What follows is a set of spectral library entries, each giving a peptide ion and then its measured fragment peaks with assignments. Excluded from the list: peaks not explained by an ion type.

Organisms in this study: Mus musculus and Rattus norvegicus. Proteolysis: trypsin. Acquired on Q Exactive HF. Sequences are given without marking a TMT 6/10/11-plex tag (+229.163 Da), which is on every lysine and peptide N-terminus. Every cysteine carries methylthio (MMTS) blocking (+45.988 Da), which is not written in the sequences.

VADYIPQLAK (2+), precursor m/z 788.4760
136.0750		100 imm Y
187.0707		15 internal-AD
198.1230		37 internal-PQ-CO
226.1171		167 internal-PQ
230.1689		999 cleaved tag
301.2423		243 a1
329.2361		266 b1
339.2012		28 internal-IPQ
376.2742		198 y1
400.2744		210 b2
447.3105		97 y2
515.3002		912 b3
560.3948		69 y3
678.3627		170 b4
785.5034		552 y5
791.4469		197 b5
898.5878		83 y6
1061.6520		418 y7
1247.7164		83 y9
Est. probability: 99%

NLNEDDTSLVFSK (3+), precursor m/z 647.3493
120.0803		247 imm F
173.1276		30 internal-SL-CO
201.1224		21 internal-SL
226.0810		17 internal-NE-H2O
230.1686		472 cleaved tag
231.0579		17 internal-DD
244.0910		20 internal-NE
316.2160		88 a1
344.2107		546 b1
376.2731		408 y1
429.2996		91 a2
457.2944		276 b2
463.3049		583 y2
543.3401		24 a3
554.3090		21 b3-NH3
571.3368		297 b3
592.3619		19 y3-H2O
610.3726		999 y3
672.3837		81 a4
700.3776		201 b4
709.4402		315 y4
798.3815		65 b5-NH3
815.4048		195 b5
822.5244		26 y5
930.4302		261 b6
1013.4720		64 b7-H2O
1031.4755		54 b7
1100.4995		425 b8-H2O
1118.5134		186 b8
1213.5864		29 b9-H2O
1231.5905		95 b9
Est. probability: 99%

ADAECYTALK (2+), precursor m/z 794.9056
136.0749		80 imm Y
187.0699		30 internal-DA
230.1687		999 cleaved tag
273.2101		175 a1
301.2045		129 b1
376.2744		277 y1
416.2319		590 b2
487.2672		134 b3
489.3568		131 y2
560.3923		111 y3
588.3145		173 a4
616.3110		280 b4
661.4387		69 y4
765.3038		64 b5
786.4022		70 precursor-NH3++
928.3646		49 b6
973.4980		75 y6
1100.4536		64 b8
1173.5798		153 y8
1213.5386		67 b9
Est. probability: 99%

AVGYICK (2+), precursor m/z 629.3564
136.0745		81 imm Y
230.1686		999 cleaved tag
273.2102		247 a1
301.2049		407 b1
372.2784		123 a2
376.2725		157 y1
400.2731		167 b2
457.2939		170 b3
525.2679		104 y2
592.3603		83 a4
620.3522		119 b4
638.3495		81 y3
733.4359		108 b5
801.4112		24 y4
858.4354		191 y5
957.5060		112 y6
Est. probability: 99%

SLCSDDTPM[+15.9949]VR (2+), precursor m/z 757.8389
112.0866		32 imm R-NH3
158.0914		41 y1-NH3
175.1179		185 y1
230.1688		492 cleaved tag
257.1584		26 y2-NH3
274.1851		36 y2
289.2055		44 a1
317.1996		170 b1
430.2834		50 b2
555.3215		201 y5-CH4SO
619.3192		90 y5
670.3454		30 y6-CH4SO
725.8413		999 precursor-CH4SO++
748.8422		41 precursor-H2O++
781.3409		129 b5
896.3611		281 b6
997.4136		84 b7
Est. probability: 90%

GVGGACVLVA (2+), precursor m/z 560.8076
185.1639		76 internal-VL-CO
189.1224		124 y2
213.1583		39 internal-VL
230.1688		134 cleaved tag
259.1949		38 a1
287.1900		145 b1
358.2630		253 a2
386.2578		129 b2
443.2793		99 b3
472.3054		57 a4
500.3001		429 b4
543.3423		381 a5
571.3370		670 b5
692.3381		184 a6
720.3332		999 b6
791.4058		185 a7
819.4012		987 b7
904.4899		47 a8
932.4847		367 b8
Est. probability: 90%